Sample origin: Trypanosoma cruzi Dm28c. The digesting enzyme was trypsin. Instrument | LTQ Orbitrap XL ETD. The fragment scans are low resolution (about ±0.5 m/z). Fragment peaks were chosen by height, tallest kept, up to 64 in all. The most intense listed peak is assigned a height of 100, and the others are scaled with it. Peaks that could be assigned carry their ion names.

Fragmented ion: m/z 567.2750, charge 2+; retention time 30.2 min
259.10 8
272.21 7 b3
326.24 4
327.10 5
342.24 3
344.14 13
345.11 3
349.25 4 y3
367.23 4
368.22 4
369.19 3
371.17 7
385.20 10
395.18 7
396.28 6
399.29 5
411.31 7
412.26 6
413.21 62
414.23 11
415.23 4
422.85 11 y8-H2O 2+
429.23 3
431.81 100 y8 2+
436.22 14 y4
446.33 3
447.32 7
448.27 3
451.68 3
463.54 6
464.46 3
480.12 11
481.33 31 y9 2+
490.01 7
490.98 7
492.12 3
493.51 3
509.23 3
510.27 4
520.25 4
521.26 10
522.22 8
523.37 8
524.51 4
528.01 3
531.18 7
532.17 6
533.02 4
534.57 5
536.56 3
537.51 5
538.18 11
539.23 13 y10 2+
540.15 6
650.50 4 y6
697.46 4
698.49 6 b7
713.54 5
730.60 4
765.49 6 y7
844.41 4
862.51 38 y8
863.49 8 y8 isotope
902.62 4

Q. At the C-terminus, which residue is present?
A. R, arginine.

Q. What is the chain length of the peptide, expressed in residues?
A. The peptide is 11 residues long.

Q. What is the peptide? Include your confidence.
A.
- GDVPDTLSSSR	99%